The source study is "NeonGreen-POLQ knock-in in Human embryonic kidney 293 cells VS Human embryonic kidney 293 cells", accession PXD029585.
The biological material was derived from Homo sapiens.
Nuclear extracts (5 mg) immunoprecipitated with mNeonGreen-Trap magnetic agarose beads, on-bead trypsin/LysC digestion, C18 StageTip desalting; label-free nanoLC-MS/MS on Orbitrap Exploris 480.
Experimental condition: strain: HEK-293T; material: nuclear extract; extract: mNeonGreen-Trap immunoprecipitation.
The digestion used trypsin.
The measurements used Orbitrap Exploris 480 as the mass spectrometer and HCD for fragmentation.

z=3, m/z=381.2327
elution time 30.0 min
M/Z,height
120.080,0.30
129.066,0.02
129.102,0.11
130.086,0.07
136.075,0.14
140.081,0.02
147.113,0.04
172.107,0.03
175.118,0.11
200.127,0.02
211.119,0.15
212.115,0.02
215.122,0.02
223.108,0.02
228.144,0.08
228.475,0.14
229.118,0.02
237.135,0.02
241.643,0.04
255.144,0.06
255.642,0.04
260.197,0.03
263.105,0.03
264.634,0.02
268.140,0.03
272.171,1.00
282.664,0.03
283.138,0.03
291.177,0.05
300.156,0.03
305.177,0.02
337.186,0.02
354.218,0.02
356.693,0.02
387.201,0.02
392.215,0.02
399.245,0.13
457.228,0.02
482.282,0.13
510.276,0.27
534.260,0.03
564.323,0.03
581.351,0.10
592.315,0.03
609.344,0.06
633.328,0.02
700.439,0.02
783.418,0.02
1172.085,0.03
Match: RYHAALAVLK, probability 90%
Modified residues: none; Calculated mass: 1140.6768 Da; Mass error: -0.4 ppm; Cleavages seen: 7 of 9; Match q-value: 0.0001; From protein: Peroxisomal membrane protein 4 (PXMP4, Q9Y6I8); Residues: 22-31; Protein's organism: Homo sapiens; Order not shown by the fragments: R1-H3
Peak assignments: 147.113 (y1) | 260.197 (y2) | 457.228 (b3) | 229.118 (b3 2+) | 264.634 (b4 2+) | 300.156 (b5 2+) | 356.693 (b6 2+) | 783.418 (b7) | 392.215 (b7 2+) | 129.102 (y1-H2O) | 130.086 (y1-NH3) | 136.075 (Y immonium)